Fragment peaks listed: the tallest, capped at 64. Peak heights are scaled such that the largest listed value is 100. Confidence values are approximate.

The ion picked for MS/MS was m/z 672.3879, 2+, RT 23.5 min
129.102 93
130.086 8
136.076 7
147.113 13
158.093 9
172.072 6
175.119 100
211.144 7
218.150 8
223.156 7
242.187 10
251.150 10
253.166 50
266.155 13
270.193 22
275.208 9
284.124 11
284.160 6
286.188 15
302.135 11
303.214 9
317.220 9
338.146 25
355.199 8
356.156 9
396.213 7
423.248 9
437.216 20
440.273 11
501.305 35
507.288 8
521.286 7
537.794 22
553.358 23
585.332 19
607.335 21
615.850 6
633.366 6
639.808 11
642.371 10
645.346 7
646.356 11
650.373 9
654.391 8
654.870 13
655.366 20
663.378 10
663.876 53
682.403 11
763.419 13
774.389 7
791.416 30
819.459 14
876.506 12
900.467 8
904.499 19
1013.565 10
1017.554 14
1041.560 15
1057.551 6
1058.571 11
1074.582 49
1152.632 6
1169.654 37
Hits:
1. IRGPTHELHKR: 99%
Monoisotopic mass: 1342.7582 Da; Explained intensity: 61%; Measured neutral mass: 1342.761 Da
What each peak is: 158.093 [y1-17]; 175.119 [y1]; 223.156 [internal-LH-28]; 251.150 [internal-LH]; 253.166 [b2-17]; 270.193 [b2]; 286.188 [y2-17]; 303.214 [y2]; 396.213 [b7(2+)]; 423.248 [y3-17]; 440.273 [y3]; 521.286 [b9(2+)]; 537.794 [y9(2+)]; 553.358 [y4]; 585.332 [b10(2+)]; 607.335 [y10-17(2+)]; 615.850 [y10(2+)]; 645.346 [b6-17]; 663.378 [parent-18(2+)]; 663.876 [parent-17(2+)]; 682.403 [y5]; 763.419 [a7]; 774.389 [b7-17]; 791.416 [b7]; 819.459 [y6]; 876.506 [a8]; 904.499 [b8]; 1013.565 [a9]; 1017.554 [y8]; 1041.560 [b9]; 1057.551 [y9-17]; 1074.582 [y9]; 1152.632 [b10-17]; 1169.654 [b10]

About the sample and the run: Protein digestion was performed with trypsin. Data acquired on Q Exactive.